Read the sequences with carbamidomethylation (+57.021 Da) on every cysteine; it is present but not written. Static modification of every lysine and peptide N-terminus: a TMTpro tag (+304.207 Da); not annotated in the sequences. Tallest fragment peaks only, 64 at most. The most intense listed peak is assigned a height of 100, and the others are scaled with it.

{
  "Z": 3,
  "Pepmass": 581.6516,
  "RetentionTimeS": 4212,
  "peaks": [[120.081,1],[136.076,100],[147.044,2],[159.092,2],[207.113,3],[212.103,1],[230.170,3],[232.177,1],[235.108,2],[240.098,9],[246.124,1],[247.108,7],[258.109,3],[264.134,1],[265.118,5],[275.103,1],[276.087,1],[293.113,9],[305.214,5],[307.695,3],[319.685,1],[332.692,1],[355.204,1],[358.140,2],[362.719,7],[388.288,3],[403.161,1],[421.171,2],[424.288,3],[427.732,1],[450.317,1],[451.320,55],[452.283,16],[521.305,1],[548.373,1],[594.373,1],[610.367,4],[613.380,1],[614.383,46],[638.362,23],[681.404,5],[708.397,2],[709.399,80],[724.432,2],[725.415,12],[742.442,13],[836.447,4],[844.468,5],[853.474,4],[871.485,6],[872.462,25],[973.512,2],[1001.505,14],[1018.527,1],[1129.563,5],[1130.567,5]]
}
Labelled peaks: 451.320 is y1; 614.383 is y2; 307.695 is y2^2+; 742.442 is y3; 871.485 is y4; 452.283 is b1; 638.362 is b2; 709.399 is b3; 872.462 is b4; 1001.505 is b5; 1129.563 is b6; 724.432 is y3-H2O; 725.415 is y3-NH3; 853.474 is y4-H2O; 427.732 is y4-NH3^2+; 424.288 is a1; 610.367 is a2; 681.404 is a3; 844.468 is a4; 973.512 is a5; 207.113 is int. AY-CO; 235.108 is int. AY; 240.098 is int. EQ-H2O; 258.109 is int. EQ; 265.118 is int. YE-CO; 275.103 is int. YE-H2O; 293.113 is int. YE; 403.161 is int. YEQ-H2O; 421.171 is int. YEQ; 120.081 is immonium F; 136.076 is immonium Y; 159.092 is immonium W; 305.214 is whole tag; 1130.567 is b6 isotope
Possible sequences:
- FWAYEQYK (firm, 99%)
Molecular formula: C73[13C]14H121N13[15N]4O20
Intensity explained: 91%
Bond coverage: 7 of 7
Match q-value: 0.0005
Species: Mus musculus

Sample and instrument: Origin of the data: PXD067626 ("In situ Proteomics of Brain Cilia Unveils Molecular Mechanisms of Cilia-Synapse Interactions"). Sample from Mus musculus. The sample: extract: streptavidin-enriched biotinylated proteins; fraction: fraction 10. The proteins had been digested by trypsin. MS2 fragmentation method: HCD.